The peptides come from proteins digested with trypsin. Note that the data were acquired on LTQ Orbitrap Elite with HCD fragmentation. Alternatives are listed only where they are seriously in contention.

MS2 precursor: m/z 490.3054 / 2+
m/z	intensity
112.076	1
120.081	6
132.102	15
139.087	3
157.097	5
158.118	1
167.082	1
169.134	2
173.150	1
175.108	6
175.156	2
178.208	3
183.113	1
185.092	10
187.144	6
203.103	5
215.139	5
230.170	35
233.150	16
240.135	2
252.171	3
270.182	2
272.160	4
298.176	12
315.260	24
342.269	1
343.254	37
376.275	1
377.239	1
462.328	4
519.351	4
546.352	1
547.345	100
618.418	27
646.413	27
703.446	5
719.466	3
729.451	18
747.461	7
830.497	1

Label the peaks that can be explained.
y1 (132.102) | y2 (233.150) | b1 (343.254) | b3 (547.345) | b4 (646.413) | b5 (747.461) | y2-H2O (215.139) | b5-H2O (729.451) | b6-H2O (830.497) | a1 (315.260) | a2 (462.328) | a3 (519.351) | a4 (618.418) | a5 (719.466) | int(GV) (157.097) | int(TT-CO) (175.108) | int(TT-H2O) (185.092) | int(TT) (203.103) | immonium F (120.081) | tag ion (230.170)

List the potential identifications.
(tmt)-IFGVTTL
Estimated probability: 0.95